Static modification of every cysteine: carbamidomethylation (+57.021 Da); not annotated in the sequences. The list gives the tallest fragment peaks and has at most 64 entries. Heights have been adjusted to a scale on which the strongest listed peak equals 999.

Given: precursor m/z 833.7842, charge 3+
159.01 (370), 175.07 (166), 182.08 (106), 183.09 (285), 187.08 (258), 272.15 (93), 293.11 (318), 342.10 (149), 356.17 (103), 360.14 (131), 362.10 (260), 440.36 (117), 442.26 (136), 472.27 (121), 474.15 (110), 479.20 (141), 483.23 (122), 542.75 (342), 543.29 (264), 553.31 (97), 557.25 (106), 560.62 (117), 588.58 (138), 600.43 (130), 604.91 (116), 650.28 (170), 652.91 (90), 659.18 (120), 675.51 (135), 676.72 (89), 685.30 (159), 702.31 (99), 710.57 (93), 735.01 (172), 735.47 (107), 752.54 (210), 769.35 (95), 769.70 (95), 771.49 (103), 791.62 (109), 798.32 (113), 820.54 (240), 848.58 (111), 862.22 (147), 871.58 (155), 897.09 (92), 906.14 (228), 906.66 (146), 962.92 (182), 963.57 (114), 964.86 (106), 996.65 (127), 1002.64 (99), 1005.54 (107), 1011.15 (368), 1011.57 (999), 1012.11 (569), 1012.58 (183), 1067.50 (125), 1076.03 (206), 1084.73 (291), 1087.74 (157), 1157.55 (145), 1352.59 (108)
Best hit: SVYEPLATGLVAVDAMIPVGRGQR (prob. 99%)
Modifications: none | Molecular formula: C110H183N31O33S | Calculated mass: 2498.3315 Da | Cleavages seen: 12 of 23 | From protein: ATP synthase subunit alpha, chloroplastic (atpA, P26526) | Neutral mass: 2498.331 Da | Stretches of unproven order: S1-V2, A7-G9, L10-V11, A12-V13, A15-I17, P18-R21, G22-Q23
Annotated peaks:
y1 175.07
y3 360.14
y7 769.35
y10 1084.73
y10++ 542.75
y11++ 600.43
y13++ 685.30
y15++ 791.62
y18++ 906.14
y19++ 962.92
y20++ 1011.57
y21++ 1076.03
y22++ 1157.55
b2 187.08
b4 479.20
y3-H2O 342.10
a2 159.01
y14++ or b15-H2O++ 735.01

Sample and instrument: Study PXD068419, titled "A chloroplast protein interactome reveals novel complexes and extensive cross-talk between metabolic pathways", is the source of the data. Species: Chlamydomonas reinhardtii. The sample: material: cells; genotype: expressing Venus-3xFLAG-tagged chloroplast protein; treatment: anti-FLAG affinity purification; medium: TP medium, air bubbling, 150 umol photons m-2 s-1 light; extract: FLAG pull-down eluate, in-gel tryptic digest. The protease used was trypsin. The measurements were made on Orbitrap Fusion Lumos. MS2 resolution: low (0.5 m/z tolerance).